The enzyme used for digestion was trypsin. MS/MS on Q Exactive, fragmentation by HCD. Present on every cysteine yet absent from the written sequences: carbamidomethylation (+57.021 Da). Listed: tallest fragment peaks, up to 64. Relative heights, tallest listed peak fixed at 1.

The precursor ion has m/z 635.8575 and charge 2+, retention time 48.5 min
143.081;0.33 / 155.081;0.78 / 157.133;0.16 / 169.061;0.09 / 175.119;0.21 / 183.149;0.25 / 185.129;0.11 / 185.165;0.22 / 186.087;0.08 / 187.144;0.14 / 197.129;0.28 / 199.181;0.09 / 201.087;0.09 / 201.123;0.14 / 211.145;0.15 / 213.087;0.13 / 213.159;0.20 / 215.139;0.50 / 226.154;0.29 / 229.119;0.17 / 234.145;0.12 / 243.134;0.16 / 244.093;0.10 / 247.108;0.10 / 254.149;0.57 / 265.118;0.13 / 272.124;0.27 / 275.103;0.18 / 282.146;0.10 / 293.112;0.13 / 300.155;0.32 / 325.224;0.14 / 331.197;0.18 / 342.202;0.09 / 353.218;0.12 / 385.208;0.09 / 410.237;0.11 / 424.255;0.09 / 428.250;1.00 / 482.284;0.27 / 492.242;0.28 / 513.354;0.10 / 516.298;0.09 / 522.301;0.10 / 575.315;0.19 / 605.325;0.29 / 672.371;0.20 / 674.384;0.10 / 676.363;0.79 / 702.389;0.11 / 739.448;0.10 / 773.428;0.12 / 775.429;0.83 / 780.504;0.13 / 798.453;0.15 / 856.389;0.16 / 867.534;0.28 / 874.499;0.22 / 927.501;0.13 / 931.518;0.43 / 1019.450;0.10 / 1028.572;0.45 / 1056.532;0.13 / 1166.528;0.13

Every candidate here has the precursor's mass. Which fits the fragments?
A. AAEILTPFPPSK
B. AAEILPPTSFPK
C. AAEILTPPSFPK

(A)
b and y ion matches: 8 for A, 5 for B and 6 for C.

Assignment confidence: near certain
Ions assigned: 143.08 b2, 234.15 y2, 272.12 b3, 331.20 y3, 385.21 b4, 410.24 y4-H2O, 428.25 y4, 575.32 y5, 672.37 y6
Probable second peptide in the scan: ELPGVVALSERT/2 at m/z 635.85, with 243.13 b2, 492.24 y4, 605.33 y5, 676.36 y6, 775.43 y7, 874.50 y8, 931.52 y9, 1028.57 y10